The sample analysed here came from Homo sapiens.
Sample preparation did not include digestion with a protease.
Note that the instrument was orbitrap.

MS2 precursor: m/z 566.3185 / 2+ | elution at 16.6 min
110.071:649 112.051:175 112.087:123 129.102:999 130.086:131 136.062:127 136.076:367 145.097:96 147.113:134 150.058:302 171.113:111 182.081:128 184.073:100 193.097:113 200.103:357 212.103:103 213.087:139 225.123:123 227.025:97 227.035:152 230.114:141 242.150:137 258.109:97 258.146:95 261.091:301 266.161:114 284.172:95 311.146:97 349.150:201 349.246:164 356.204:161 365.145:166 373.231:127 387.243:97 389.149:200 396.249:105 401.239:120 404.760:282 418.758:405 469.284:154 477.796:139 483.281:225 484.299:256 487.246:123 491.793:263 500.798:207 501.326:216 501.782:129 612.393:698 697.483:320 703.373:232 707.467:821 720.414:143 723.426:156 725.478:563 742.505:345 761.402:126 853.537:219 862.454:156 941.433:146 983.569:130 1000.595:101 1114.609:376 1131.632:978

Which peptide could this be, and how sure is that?
AQRKKLQEM, confident, 99%

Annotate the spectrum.
m/z 112.09: imm R-NH3
m/z 150.06: y1
m/z 200.10: b2
m/z 261.09: y2-H2O
m/z 356.20: b3
m/z 389.15: y3-H2O
m/z 418.76: b7-NH3^2
m/z 483.28: b8-NH3^2
m/z 484.30: b4
m/z 491.79: b8^2
m/z 612.39: b5
m/z 697.48: a6
m/z 707.47: b6-H2O
m/z 725.48: b6
m/z 853.54: b7
m/z 1131.63: prec